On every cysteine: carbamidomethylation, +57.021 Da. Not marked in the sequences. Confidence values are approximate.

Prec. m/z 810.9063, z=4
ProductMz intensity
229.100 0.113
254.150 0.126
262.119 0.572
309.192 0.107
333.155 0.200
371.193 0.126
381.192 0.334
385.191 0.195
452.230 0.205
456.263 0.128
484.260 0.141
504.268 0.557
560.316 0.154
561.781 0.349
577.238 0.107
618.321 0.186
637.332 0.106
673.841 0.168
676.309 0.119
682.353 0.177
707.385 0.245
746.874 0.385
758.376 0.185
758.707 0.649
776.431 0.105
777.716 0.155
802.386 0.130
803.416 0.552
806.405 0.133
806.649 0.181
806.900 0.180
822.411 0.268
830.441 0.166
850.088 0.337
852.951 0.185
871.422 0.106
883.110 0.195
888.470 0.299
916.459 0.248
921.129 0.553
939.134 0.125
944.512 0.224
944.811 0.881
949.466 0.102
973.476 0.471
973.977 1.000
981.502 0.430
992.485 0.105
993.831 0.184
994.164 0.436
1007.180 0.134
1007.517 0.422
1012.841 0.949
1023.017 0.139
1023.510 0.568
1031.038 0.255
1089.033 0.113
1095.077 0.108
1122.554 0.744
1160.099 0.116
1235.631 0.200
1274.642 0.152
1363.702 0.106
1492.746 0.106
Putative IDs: {"GFGFANVDDEKVADAVIEQLN[Deamidated]GKDFGGSALR": "very high, 99%"}
Molecular formula: C142H218N38O49 | Calculated monoisotopic mass: 3239.5735 Da | Explained intensity: 64%
Peak identities: y6 (560.316), y7 (707.385), y8 (822.411), y10 (1007.517), y10++ (504.268), y11 (1122.554), y11++ (561.781), y12 (1235.631), y12++ (618.321), y13 (1363.702), y13++ (682.353), y14 (1492.746), y14++ (746.874), y15++ (803.416), y16++ (852.951), y17++ (888.470), y19++ (981.502), y20++ (1031.038), y21++ (1095.077), y24++ (1274.642), y24+++ (850.088), y25+++ (883.110), y26+++ (921.129), y27+++ (944.811), y28+++ (993.831), y29+++ (1012.841), b3 (262.119), y13-NH3++ (673.841), b6-NH3 (577.238), b7-NH3 (676.309), p-H2O++++ (806.405), p-NH3++++ (806.649), int(FAN) (333.155), int(IEQ) (371.193), p-NH3++++ 13C (806.900), y28+++ 13C (994.164)

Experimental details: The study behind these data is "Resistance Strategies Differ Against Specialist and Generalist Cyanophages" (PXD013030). Proteins extracted in 2% SDC with sonication, reduced, alkylated and digested twice with trypsin, desalted on C18 tips; label-free reverse-phase nanoLC (180 min gradient) on a Q Exactive Plus, positive mode, top-10 HCD. Digestion enzyme: trypsin. The peptide ions were fragmented by HCD.